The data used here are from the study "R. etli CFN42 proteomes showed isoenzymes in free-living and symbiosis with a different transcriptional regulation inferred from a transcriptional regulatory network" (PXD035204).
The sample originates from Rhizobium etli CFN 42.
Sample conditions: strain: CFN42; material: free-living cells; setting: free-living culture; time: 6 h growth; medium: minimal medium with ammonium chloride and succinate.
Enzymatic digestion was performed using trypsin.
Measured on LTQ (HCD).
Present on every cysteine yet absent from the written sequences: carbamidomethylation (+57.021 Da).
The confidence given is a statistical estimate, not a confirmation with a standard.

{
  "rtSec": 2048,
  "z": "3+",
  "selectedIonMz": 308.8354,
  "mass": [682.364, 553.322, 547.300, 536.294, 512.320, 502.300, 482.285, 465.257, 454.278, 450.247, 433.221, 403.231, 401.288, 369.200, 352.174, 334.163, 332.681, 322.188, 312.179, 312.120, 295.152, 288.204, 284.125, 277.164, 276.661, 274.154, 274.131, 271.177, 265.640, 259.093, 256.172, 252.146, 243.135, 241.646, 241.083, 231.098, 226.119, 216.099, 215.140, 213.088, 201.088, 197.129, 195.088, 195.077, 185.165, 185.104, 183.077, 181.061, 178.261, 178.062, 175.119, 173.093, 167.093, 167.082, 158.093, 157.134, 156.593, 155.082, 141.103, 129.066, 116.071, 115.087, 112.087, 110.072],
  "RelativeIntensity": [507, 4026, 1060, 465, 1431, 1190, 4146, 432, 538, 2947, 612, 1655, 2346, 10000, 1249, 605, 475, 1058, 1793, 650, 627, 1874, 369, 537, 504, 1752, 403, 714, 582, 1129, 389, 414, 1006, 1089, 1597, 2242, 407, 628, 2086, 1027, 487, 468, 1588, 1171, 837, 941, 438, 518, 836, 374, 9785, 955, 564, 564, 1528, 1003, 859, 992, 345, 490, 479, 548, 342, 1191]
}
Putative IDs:
#1 LEEALGHR (prob. 0.50)
#2 IEEALGHR (prob. 0.50)
These differ only by I and L, which have the same mass.
Precursor neutral mass: 923.484 Da
Annotation (top candidate): 110.072 imm. H, 112.087 imm. R-17, 156.593 y2^2+, 158.093 y1-17, 167.093 internal GH-28, 173.093 internal EA-28, 175.119 y1, 183.077 internal EA-18, 185.104 y3^2+, 195.088 internal GH, 201.088 internal EA, 215.140 a2, 231.098 internal EE-28, 241.083 internal EE-18, 241.646 y4^2+, 243.135 b2, 259.093 internal EE, 277.164 y5^2+, 295.152 y2-17, 312.179 y2, 332.681 y6-18^2+, 352.174 y3-17, 369.200 y3, 465.257 y4-17, 482.285 y4, 536.294 y5-17, 553.322 y5, 682.364 y6